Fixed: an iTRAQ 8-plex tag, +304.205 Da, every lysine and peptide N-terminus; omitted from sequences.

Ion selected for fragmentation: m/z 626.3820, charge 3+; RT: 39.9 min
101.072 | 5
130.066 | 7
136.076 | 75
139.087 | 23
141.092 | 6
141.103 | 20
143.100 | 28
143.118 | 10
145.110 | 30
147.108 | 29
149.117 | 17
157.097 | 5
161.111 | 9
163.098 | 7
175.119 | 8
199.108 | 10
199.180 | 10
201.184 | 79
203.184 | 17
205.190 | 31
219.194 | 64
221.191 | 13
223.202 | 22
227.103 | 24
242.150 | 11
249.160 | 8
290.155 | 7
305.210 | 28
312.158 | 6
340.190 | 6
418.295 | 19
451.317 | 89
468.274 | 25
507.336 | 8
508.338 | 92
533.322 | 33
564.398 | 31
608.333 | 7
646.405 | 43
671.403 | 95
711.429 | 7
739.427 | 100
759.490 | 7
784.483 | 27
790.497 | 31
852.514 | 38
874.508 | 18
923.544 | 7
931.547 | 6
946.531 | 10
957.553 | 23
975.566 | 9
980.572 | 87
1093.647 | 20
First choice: YSALIAGIIYGK, high
Error: -2.2 ppm
Explained intensity: 49%
Bonds covered: 9 of 11
Protein's organism: Acanthochromis polyacanthus
Ion assignments: 136.076: immonium Y; 242.150: internal IAG; 305.210: intact tag; 451.317: y1; 468.274: b1; 508.338: y2; 608.333: b3-H2O; 671.403: y3; 711.429: a4; 739.427: b4; 784.483: y4; 852.514: b5; 923.544: b6; 980.572: b7; 1093.647: b8
Another precursor seems to contribute: LDILDTLPEIK (3+), giving 533.322: b2; 564.398: y2; 646.405: b3; 759.490: b4; 790.497: y4; 975.566: b6

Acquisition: The sample is from Acanthochromis polyacanthus. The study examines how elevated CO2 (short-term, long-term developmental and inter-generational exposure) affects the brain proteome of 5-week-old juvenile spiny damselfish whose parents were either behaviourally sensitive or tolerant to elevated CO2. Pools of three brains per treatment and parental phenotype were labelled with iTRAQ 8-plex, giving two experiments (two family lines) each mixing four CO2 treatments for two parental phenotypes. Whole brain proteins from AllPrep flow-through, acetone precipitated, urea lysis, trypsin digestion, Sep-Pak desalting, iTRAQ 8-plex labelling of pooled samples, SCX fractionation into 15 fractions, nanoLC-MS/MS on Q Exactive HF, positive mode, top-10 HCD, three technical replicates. Recorded for this sample: material: whole brain; time: juvenile, 5 weeks old; extract: protein, tryptic peptides, SCX fractionated; mixed channels: control and elevated CO2 (short-term, long-term, inter-generational) for sensitive and tolerant parental phenotypes. Protein digestion was performed with trypsin. Acquisition instrument: Q Exactive HF.